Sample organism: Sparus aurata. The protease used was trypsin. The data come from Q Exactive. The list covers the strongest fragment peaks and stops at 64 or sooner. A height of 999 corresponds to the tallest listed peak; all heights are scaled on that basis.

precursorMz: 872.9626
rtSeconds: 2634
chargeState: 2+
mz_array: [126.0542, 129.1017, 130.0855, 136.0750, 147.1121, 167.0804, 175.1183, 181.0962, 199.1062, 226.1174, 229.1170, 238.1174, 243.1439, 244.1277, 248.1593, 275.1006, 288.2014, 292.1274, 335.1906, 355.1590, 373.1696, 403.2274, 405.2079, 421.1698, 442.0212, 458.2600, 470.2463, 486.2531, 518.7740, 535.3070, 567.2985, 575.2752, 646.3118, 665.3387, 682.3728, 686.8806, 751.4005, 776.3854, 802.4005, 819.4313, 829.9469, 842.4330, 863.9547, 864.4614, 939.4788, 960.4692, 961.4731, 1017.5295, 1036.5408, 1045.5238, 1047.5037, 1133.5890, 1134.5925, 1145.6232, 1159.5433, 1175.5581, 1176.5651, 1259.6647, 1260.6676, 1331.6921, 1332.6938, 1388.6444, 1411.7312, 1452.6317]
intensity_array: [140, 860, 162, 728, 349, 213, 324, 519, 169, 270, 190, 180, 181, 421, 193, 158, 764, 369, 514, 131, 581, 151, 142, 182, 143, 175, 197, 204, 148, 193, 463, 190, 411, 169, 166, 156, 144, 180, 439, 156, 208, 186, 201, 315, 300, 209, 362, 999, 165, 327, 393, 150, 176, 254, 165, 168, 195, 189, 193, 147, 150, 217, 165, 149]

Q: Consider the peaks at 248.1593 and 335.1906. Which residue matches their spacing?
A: The gap comes to 87.0313. The residue that fits is serine (S), residue mass 87.0320.

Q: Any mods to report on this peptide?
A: No modifications to list.

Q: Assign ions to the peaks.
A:
y1 +K	147.1121
y2 +T	248.1593
y3 +S	335.1906
y5 +TV	535.3070
y6 +F	682.3728
y7 +H	819.4313
y9 +PT	1017.5295
y10 +K	1145.6232
y11 +N	1259.6647
y12^2 +L	686.8806
y13^2 +E	751.4005
b3 +SGV	244.1277
b4 +E	373.1696
b5 +L	486.2531
y1-H2O	129.1017
y1-NH3	130.0855
y7-NH3	802.4005
b3-H2O	226.1174
b4-H2O	355.1590
a5	458.2600
p-H2O^2	863.9547
p-H2O^2 isotope	864.4614
y11 isotope	1260.6676

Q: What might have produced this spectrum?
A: SGVELNKPTHFTVSTK
Probability correct: 0.99
Likely also present: YQEM(ox)QSSAGVAGDDLR (2+, m/z 871.89): y1 175.1183, y2 288.2014, b2 292.1274, y3 403.2274, b3 421.1698, y5 575.2752, y6 646.3118, y10 960.4692, y11 1047.5037, y12 1175.5581